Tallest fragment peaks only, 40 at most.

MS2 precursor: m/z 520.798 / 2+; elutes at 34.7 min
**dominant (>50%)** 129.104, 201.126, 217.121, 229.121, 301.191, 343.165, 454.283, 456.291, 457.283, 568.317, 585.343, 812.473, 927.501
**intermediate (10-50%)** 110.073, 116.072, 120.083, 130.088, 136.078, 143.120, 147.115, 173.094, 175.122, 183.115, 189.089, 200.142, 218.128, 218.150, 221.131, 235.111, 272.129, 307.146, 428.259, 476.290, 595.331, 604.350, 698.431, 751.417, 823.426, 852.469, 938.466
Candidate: LDNIQGVGPK (confidence 0.99)
Mods: none; Explained intensity: 48%; Cleavages seen: 7 of 9; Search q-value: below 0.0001; Precursor neutral mass: 1039.581 Da
Interpreted peaks: y1-H2O+ = 129.104, y1-NH3+ = 130.088, y1+ = 147.115, a2+ = 201.126, b2+ = 229.121, y3+ = 301.191, b3+ = 343.165, y5+ = 457.283, y6-NH3+ = 568.317, y6+ = 585.343, y7+ = 698.431, y8+ = 812.473, y9+ = 927.501

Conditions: Sample conditions: material: bacterial cells; medium: meat simulation medium; time: exponential growth phase. Protease for the digest: trypsin. Instrument: Q Exactive HF-X; fragmentation: HCD.